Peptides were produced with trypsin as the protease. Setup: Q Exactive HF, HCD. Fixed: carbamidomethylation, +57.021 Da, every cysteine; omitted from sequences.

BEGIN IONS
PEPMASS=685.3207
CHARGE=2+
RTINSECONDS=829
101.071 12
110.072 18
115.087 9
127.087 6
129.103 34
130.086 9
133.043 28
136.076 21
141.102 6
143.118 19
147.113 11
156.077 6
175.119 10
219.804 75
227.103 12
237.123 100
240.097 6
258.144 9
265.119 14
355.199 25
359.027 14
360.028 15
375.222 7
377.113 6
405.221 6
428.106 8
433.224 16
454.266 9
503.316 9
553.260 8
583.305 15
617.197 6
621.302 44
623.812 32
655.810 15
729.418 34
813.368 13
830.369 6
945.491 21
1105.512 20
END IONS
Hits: unidentified
Observed mass: 1368.627 Da